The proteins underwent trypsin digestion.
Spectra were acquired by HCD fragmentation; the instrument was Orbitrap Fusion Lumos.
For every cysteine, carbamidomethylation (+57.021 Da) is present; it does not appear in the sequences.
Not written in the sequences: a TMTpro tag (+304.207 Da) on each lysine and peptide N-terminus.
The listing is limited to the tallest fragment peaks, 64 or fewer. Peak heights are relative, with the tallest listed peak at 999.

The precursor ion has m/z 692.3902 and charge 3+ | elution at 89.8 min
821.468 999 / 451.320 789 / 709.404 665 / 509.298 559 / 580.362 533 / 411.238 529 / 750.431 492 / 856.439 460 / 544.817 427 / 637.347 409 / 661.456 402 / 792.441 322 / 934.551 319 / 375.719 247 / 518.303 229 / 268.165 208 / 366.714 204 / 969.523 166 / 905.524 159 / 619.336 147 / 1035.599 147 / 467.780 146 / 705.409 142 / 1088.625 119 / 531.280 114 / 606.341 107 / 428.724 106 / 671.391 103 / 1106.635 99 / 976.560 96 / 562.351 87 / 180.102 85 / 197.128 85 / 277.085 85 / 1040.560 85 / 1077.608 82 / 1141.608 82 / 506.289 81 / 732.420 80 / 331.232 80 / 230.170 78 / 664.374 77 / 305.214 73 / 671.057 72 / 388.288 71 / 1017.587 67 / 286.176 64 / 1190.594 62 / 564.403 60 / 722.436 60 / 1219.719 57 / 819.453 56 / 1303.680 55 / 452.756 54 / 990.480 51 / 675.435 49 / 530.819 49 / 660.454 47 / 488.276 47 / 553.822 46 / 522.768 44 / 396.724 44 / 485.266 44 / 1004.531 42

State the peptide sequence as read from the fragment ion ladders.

With m/z 692.3902 and charge 3+, the precursor has a neutral mass of 2074.149 Da.

y fragments, read from the C-terminus, starting with one water and one proton (19.018):
y1 451.320: +432.302 = K(+304.21)
y2 580.362: +129.042 = E
y3 709.404: +129.042 = E
y4 856.439: +147.035 = M(+15.99)
y5 969.523: +113.084 = L/I
y6 1040.560: +71.037 = A
y7 1141.608: +101.048 = T
Interval from the last y ion to the full peptide (MH+): 933.55 = a gap of unknown composition

The b-ion series, read from the N-terminus, with a start of 1.007 (one proton):
b(n) 637.347: +636.340 = a gap of unknown composition
b(n) 750.431: +113.084 = L/I
b(n) 821.468: +71.037 = A
b(n) 934.551: +113.083 = L/I
b(n) 1035.599: +101.048 = T
b(n) 1106.635: +71.036 = A
b(n) 1219.719: +113.084 = L/I

Sequence with mass gaps: <gap 636.340>LALTALM[Oxidation]EEK. I and L are not distinguished.

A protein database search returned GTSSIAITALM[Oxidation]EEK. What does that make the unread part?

636.340 = [TMTpro]-GTSS (calculated 636.340)
Total: 2074.148 Da calculated, 2074.149 Da from the precursor.

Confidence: 99%
Fragment ions: {"268.17": "int(AIT-H2O)", "277.09": "int(M[Oxidation]E)", "286.18": "int(AIT)", "305.21": "whole tag", "396.72": "y4-CH4SO^2", "428.72": "y4^2", "451.32": "y1", "485.27": "y5^2", "562.35": "y2-H2O", "580.36": "y2", "619.34": "b4-H2O", "637.35": "b4", "671.06": "prec-CH4SO^3", "671.39": "prec-CH4SO^3 13C", "709.40": "y3", "722.44": "a5", "732.42": "b5-H2O", "750.43": "b5", "792.44": "y4-CH4SO", "821.47": "b6", "856.44": "y4", "905.52": "y5-CH4SO", "934.55": "b7", "969.52": "y5", "976.56": "y6-CH4SO", "1017.59": "b8-H2O", "1035.60": "b8", "1040.56": "y6", "1077.61": "y7-CH4SO", "1088.63": "b9-H2O", "1106.64": "b9", "1141.61": "y7", "1219.72": "b10"}